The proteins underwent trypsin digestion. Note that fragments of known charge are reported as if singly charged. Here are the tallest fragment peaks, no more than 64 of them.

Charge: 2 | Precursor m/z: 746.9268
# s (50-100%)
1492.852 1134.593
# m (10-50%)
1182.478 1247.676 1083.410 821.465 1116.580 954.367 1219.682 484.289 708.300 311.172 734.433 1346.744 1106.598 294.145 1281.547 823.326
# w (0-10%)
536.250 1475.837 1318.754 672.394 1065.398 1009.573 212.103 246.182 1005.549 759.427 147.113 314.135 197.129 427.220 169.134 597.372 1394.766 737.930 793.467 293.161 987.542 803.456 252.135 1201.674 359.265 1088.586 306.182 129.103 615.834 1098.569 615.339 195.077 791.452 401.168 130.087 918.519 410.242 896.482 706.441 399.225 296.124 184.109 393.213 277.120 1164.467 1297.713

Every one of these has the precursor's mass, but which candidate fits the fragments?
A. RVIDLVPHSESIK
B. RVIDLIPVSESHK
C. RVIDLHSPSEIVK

C, RVIDLHSPSEIVK. b and y ions with a match: 6 for A, 6 for B and 16 for C.

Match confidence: 0.99
Peak annotations: 147.113 y(1), 246.182 y(2), 359.265 y(3), 672.394 y(6), 759.427 y(7), 896.482 y(8), 1009.573 y(9), 484.289 b(4), 597.372 b(5), 734.433 b(6), 821.465 b(7), 918.519 b(8), 1005.549 b(9), 1134.593 b(10), 1247.676 b(11), 1346.744 b(12), 129.103 y(1)-H2O, 130.087 y(1)-NH3, 1219.682 y(11)-H2O, 803.456 b(7)-H2O, 987.542 b(9)-H2O, 1116.580 b(10)-H2O, 615.339 b(11)-H2O++, 615.834 b(11)-NH3++, 706.441 a(6), 793.467 a(7), 1106.598 a(10), 1318.754 a(12), 737.930 precursor-H2O++, 1492.852 precursor, 296.124 internal PSE-H2O, 314.135 internal PSE, 401.168 internal SPSE, 427.220 internal PSEI